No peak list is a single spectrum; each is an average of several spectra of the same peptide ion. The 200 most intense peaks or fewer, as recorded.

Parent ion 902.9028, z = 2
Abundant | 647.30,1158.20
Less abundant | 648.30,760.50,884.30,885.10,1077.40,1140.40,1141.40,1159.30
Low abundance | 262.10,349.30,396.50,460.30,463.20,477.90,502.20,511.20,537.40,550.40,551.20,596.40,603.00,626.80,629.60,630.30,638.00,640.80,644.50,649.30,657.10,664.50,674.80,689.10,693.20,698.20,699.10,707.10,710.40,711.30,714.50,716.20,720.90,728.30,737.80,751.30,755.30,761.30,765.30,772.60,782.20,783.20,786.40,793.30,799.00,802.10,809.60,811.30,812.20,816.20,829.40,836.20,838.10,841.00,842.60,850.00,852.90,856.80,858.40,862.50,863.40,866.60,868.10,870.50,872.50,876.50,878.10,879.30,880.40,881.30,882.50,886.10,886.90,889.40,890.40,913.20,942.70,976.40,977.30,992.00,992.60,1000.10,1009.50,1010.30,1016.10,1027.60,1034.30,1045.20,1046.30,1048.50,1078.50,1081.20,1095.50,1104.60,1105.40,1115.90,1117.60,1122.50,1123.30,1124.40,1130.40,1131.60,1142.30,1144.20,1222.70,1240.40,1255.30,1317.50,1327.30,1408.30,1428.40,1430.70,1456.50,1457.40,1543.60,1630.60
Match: NFDTSYTSEIPSNSSR [99%]
Chemical formula: C75H113N21O31 | From protein: Uncharacterized protein C23H3.15c (SPAC23H3.15c, P78890) | Species: Schizosaccharomyces pombe | Order taken from the database: N1-S5, P11-R16
Annotation: 647.30 -> y6; 760.50 -> y7; 889.40 -> y8; 976.40 -> y9; 1077.40 -> y10; 1240.40 -> y11; 728.30 -> b6; 829.40 -> b7; 1045.20 -> b9; 1158.20 -> b10; 710.40 -> b6-H2O; 811.30 -> b7-H2O; 1140.40 -> b10-H2O; 648.30 -> y6 13C; 977.30 -> y9 13C; 1046.30 -> b9 13C; 1078.50 -> y10 13C; 1159.30 -> b10 13C

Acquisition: The biological material was derived from Schizosaccharomyces pombe. Which fragmentation method? CID. Low-resolution MS/MS; allow 0.5 m/z on fragment masses.